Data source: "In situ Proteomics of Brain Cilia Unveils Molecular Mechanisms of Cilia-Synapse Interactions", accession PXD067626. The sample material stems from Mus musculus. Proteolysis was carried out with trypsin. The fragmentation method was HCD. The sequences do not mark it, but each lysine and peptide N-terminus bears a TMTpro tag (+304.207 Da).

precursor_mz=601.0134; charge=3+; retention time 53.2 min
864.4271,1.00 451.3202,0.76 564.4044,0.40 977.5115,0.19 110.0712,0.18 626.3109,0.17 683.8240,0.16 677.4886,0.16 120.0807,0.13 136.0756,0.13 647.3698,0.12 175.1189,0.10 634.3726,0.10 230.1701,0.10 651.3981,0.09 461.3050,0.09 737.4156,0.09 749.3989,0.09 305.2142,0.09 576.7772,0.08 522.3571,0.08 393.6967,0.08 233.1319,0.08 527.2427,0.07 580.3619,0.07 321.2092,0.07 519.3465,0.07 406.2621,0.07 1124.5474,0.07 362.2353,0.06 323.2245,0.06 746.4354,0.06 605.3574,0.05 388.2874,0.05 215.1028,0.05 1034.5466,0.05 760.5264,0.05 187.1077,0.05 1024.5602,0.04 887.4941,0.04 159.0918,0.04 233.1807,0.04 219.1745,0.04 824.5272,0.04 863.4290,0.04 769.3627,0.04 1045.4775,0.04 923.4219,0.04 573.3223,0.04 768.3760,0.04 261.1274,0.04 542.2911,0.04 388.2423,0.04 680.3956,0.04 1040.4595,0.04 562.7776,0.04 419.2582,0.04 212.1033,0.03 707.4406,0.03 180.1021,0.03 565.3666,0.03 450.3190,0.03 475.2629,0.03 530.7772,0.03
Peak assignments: 233.1319 IM(+15.99)-CO internal, 261.1274 IM(+15.99) internal, 305.2142 cleaved tag, 406.2621 b1, 451.3202 y1, 519.3465 b2, 564.4044 y2, 634.3726 b3, 677.4886 y3, 749.3989 b4, 760.5264 y4-CH4SO, 824.5272 y4, 864.4271 b5, 977.5115 b6, 1124.5474 b7
Sequence: TLDN(+0.98)DIM(+15.99)LIK (0.99)
Mods: deamidation on N4 and oxidation on M7; Chemical formula: C67[13C]14H139N13[15N]4O25S; Theoretical neutral mass: 1800.0200 Da; Mass error: -0.9 ppm; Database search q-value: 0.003; Precursor neutral mass: 1800.018 Da